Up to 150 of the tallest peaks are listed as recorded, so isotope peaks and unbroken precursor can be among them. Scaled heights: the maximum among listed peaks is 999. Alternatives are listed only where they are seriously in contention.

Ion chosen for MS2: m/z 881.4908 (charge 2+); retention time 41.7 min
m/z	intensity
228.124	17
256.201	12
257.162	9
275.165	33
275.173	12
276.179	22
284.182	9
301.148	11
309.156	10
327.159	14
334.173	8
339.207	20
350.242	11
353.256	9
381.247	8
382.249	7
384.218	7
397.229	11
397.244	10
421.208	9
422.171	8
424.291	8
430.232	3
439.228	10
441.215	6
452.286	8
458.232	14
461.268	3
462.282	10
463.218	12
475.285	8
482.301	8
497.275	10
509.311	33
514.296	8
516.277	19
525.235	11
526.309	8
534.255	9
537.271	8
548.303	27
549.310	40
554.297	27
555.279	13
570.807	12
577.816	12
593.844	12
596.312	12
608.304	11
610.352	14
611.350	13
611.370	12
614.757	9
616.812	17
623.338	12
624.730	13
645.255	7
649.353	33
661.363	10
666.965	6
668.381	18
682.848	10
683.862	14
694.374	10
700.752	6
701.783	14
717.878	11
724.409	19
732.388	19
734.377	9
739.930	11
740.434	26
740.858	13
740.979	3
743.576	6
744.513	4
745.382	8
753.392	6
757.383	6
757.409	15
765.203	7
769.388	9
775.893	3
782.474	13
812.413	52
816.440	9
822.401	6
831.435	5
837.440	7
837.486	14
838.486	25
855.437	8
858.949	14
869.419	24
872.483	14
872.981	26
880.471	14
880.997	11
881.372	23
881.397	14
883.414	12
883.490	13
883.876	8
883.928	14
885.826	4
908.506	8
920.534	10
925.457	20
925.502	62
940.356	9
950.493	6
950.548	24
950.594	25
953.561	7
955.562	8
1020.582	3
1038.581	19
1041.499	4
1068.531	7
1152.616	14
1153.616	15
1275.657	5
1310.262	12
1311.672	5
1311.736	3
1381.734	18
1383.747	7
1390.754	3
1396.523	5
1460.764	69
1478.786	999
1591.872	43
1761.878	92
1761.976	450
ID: LGIPAGTNIIYTSSVAGK [0.99]
Formula: C79H132N20O25
Mass error: -0.1 ppm
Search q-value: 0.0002
Source protein: TonB-dependent outer membrane receptor ChvT (chvT, A0A0H3CCA6)
Residues: 802-819
Precursor neutral mass: 1760.967 Da
Termini: one end was not made by the enzyme
Peak identities:
y3	275.173
y5	461.268
y6	548.303
y7	649.353
y8	812.413
y9	925.502
y10	1038.581
y11	1152.616
y14	1381.734
y15	1478.786
y16	1591.872
b4	381.247
b5	452.286
b6	509.311
b7	610.352
b8	724.409
b9	837.486
y3-H2O	257.162
y10-H2O	1020.582
y14-NH3++	682.848
y15-H2O	1460.764
y17-NH3++	816.440
a3	256.201
a4	353.256
a5	424.291
parent-H2O++	872.483
parent-NH3++	872.981
parent	1761.976
internal PAGTNI	554.297
y11 13C	1153.616

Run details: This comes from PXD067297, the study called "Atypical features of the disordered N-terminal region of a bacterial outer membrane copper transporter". The sample originates from Caulobacter vibrioides NA1000. Sample conditions: strain: NA1000; medium: PYE. The sample was digested using trypsin. Acquisition was done on timsTOF Pro.